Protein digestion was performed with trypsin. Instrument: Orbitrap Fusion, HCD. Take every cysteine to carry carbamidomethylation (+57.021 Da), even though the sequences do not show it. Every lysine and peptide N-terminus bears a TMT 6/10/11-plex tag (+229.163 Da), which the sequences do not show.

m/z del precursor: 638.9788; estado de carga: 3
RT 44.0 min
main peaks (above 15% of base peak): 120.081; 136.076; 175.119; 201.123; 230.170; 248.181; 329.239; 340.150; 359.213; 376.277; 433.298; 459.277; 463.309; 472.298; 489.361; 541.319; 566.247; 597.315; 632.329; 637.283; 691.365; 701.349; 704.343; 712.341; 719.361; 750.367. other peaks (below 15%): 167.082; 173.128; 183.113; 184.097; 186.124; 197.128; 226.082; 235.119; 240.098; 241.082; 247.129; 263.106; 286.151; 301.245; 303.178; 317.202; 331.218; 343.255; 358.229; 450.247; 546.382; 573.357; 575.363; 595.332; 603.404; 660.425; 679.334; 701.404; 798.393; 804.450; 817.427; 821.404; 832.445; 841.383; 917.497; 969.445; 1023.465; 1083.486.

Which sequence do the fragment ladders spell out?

The precursor m/z of 638.9788 at charge 3+ translates to a neutral mass of 1913.915 Da.

y ladder from the C-terminus, baseline water + proton = 19.018:
y1 175.119: +156.101 = R
y2 303.178: +128.059 = Q
y3 450.247: +147.069 = F
y4 597.315: +147.068 = F
y5 712.341: +115.026 = D
y6 841.383: +129.042 = E
y7 969.445: +128.062 = Q
y8 1083.486: +114.041 = N
Difference between MH+ and the last y ion: 831.44 = unidentified residues

b series read N-terminus first; origin at a proton (1.007):
b1 359.213: +358.206 = E with the terminal +229.16
b2 472.298: +113.085 = L/I
b3 632.329: +160.031 = C(+57.02)
b4 719.361: +87.032 = S
b5 832.445: +113.084 = L/I

ELCSLNQEDFFQR matches; calculated mass 1913.914 Da. The steps do not tell L from I, so the letters chosen there are not shown by the ladders.

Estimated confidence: 0.99
Explained peaks: immonium F at 120.081, y1 at 175.119, tag ion at 230.170, y2-NH3 at 286.151, y2 at 303.178, a1 at 331.218, b1 at 359.213, y3 at 450.247, b2 at 472.298, y4 at 597.315, b3 at 632.329, a4 at 691.365, b4-H2O at 701.349, y5 at 712.341, b4 at 719.361, a5 at 804.450, b5 at 832.445, y6 at 841.383, y7 at 969.445, y8 at 1083.486